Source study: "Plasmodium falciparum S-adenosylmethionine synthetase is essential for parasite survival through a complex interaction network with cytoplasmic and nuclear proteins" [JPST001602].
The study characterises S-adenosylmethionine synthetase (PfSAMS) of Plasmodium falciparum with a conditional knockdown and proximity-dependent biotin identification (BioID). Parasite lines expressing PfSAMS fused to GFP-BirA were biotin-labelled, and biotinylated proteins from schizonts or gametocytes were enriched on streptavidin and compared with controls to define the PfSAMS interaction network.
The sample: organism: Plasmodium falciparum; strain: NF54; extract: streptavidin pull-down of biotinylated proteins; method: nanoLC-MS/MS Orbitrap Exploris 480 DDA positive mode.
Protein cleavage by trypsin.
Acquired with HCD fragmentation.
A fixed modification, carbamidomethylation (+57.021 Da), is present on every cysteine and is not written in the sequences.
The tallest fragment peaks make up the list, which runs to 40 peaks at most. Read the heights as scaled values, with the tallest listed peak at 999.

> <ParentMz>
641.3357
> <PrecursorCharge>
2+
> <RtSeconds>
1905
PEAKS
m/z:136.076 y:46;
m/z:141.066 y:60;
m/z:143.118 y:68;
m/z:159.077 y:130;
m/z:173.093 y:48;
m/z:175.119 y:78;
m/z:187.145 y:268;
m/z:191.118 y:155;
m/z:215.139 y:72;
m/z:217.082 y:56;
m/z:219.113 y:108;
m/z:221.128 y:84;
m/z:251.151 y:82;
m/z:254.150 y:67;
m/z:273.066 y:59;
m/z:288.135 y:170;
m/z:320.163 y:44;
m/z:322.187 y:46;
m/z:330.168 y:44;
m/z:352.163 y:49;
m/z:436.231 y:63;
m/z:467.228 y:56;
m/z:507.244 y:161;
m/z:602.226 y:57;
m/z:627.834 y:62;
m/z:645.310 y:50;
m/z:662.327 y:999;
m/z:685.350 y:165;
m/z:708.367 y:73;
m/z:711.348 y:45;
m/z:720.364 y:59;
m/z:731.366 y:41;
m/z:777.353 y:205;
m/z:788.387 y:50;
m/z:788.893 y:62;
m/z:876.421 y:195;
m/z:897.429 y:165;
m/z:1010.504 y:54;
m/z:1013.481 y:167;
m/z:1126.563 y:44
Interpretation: GLTLSNCTFLR
Conf.: high, 85%
Also possible: something unlisted, very low, 15%
PTMs: only the fixed ones
Calculated mass: 1280.6547 Da
Share of listed intensity explained: 10%
Bonds covered: 3 of 10
Marked peaks:
a2 143.118
y1 175.119
b3-H2O 254.150
y7 897.429
y8 1010.504